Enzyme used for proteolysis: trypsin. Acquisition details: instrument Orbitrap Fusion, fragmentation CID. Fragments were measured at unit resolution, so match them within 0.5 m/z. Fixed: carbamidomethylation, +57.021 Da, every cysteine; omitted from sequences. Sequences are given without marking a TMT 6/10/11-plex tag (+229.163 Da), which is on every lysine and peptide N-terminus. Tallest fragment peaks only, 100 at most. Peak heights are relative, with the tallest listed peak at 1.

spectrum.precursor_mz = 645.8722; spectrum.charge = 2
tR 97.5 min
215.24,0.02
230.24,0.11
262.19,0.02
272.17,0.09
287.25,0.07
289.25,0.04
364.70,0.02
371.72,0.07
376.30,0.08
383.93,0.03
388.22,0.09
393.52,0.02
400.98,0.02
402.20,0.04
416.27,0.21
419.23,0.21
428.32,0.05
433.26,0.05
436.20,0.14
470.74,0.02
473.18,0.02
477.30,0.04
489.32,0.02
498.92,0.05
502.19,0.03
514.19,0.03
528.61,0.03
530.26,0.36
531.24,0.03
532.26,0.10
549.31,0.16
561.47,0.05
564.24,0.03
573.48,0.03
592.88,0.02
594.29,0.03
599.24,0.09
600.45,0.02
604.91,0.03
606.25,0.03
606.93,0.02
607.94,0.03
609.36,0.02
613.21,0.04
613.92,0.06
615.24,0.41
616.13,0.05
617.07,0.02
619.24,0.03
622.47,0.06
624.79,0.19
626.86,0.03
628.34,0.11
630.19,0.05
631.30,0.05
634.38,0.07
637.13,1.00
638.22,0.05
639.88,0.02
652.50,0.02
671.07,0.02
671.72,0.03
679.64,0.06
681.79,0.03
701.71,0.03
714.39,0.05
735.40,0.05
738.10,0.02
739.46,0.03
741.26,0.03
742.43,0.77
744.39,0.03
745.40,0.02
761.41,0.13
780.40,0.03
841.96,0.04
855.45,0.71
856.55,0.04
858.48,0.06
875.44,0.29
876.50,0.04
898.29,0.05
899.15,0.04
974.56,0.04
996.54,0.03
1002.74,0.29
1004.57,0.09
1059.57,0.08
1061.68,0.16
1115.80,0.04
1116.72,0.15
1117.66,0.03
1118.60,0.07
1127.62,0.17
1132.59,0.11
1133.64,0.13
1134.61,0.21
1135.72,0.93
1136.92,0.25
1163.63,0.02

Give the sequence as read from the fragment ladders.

Taking the precursor at m/z 645.8722 with its charge of 2+, we get a neutral mass of 1289.730 Da.

From a start of water plus a proton (19.018), the y ions read from the C-terminal end:
y ion 289.25: +270.23 = possibly N + R
y ion 436.20: +146.95 = F
y ion 549.31: +113.11 = L/I
y ion 761.41: +212.10 = possibly D + P, or L/I + V
y ion 875.44: +114.03 = N
y ion 1004.57: +129.13 = E
MH+ exceeds the last y ion by 286.17, corresponding to G with the terminal +229.16

In the b series, reading runs from the N-terminus and begins at a proton (1.007):
b1 287.25: +286.24 = G with the terminal +229.16
b2 416.27: +129.02 = E
b3 530.26: +113.99 = N
b5 742.43: +212.17 = possibly D + P, or L/I + V
b6 855.45: +113.02 = L/I
b8 1059.57: +204.12 = possibly F + G, or G + M(+15.99)
b9 1116.72: +57.15 = G
Last b ion to whole peptide (MH+, less water): 156.01 = R

From b 1059.57, y 289.25 and the neutral mass: 57.08 = G

These singly charged ions give only part of the sequence: GEN<212.17>LFGGR. L stands for leucine or isoleucine, which have the same mass.

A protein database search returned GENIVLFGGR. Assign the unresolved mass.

212.17 Da is IV, whose residues add up to 212.152.
Peptide mass: 1289.729 Da (calculated).

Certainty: 0.99
Annotation:
272.17,y3-NH3
287.25,b1
289.25,y3
388.22,a2
416.27,b2
419.23,y4-NH3
436.20,y4
502.19,a3
530.26,b3
531.24,b3 isotope
532.26,y5-NH3
549.31,y5
631.30,y6-NH3
637.13,prec-H2O++
714.39,a5
742.43,b5
744.39,y7-NH3
761.41,y7
855.45,b6
856.55,b6 isotope
858.48,y8-NH3
875.44,y8
876.50,y8 isotope
974.56,a7
1004.57,y9
1059.57,b8
1116.72,b9
1117.66,b9 isotope